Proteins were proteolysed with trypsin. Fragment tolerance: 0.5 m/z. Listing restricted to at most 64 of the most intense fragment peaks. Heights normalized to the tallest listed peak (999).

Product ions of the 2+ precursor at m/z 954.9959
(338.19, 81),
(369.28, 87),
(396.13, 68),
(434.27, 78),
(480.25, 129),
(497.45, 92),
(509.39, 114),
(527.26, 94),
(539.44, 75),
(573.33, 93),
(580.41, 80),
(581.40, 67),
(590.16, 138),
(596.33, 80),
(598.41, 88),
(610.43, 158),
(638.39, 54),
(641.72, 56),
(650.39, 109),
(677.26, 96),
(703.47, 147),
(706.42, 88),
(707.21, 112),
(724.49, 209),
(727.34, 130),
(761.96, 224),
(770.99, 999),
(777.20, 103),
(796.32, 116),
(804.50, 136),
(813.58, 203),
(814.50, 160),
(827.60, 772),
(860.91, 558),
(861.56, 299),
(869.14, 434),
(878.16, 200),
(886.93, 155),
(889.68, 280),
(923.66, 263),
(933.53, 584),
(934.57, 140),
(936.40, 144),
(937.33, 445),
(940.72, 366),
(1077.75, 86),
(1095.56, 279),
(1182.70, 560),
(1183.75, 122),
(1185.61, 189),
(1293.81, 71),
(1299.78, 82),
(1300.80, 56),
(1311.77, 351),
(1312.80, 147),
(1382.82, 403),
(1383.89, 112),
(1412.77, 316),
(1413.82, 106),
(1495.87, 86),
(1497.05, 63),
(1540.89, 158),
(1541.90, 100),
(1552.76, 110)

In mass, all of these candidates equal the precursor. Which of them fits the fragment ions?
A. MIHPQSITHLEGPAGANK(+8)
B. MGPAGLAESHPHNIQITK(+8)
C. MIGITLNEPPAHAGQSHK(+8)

MGPAGLAESHPHNIQITK(+8), choice B.

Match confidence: high
Peak assignments: 369.28: y3; 396.13: b5-H2O; 480.25: y4-NH3; 497.45: y4; 509.39: b6-H2O; 527.26: b6; 539.44: y9-H2O++; 580.41: b7-H2O; 598.41: b7; 610.43: y5; 650.39: b13++; 724.49: y6; 727.34: b8; 770.99: b15++; 777.20: y14++; 827.60: b16++; 860.91: y16++; 861.56: y7; 878.16: b17++; 889.68: y17++; 933.53: b10-H2O; 934.57: b10-H2O isotope; 1095.56: y9; 1182.70: y10; 1183.75: y10 isotope; 1185.61: b12; 1293.81: y11-H2O; 1299.78: b13; 1300.80: b13 isotope; 1311.77: y11; 1312.80: y11 isotope; 1382.82: y12; 1383.89: y12 isotope; 1412.77: b14; 1413.82: b14 isotope; 1495.87: y13; 1497.05: y13 isotope; 1540.89: b15; 1541.90: b15 isotope; 1552.76: y14